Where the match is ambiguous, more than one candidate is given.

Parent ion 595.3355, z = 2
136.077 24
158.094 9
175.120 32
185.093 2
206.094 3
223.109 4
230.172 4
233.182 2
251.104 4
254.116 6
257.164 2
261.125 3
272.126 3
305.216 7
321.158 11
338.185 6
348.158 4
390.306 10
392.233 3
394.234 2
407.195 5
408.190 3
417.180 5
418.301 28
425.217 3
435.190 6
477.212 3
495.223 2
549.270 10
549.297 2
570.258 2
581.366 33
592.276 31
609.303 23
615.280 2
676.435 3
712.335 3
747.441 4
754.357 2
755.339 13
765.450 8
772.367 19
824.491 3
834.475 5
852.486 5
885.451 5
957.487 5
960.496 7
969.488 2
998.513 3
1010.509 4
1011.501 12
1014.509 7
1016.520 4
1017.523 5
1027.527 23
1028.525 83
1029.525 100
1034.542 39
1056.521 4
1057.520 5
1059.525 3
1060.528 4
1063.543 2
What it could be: {"(tmtpro)-IYPSSYR": 0.99}
Modifications: a TMTpro tag on the N-terminus
Molecular formula: C49[13C]7H85N11[15N]2O15
Error: +8.5 ppm
Backbone bonds with an ion: 5 of 6
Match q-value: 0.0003
Species: Mus musculus
Neutral mass: 1188.656 Da
Residues whose order the peaks leave open: P3-S4
Peak identities:
136.077 → imm Y
158.094 → y1-NH3
175.120 → y1
254.116 → internal PSS-H2O
272.126 → internal PSS
305.216 → tag ion
321.158 → y2-NH3
338.185 → y2
348.158 → internal YPS
390.306 → a1
408.190 → y3-NH3
418.301 → b1
425.217 → y3
435.190 → internal YPSS
495.223 → y4-NH3
581.366 → b2
592.276 → y5-NH3
609.303 → y5
747.441 → b4-H2O
754.357 → y6-H2O
755.339 → y6-NH3
765.450 → b4
772.367 → y6
824.491 → a5
834.475 → b5-H2O
852.486 → b5

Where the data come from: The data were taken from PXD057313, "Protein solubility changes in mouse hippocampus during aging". The sample analysed here came from Mus musculus. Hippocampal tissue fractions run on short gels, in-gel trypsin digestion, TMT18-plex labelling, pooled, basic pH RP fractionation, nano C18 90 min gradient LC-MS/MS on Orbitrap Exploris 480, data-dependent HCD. Conditions of this sample: run type: fraction series; material: hippocampus; fraction: 1. The digestion used trypsin. The spectra come from Orbitrap Exploris 480, and fragmentation was by HCD.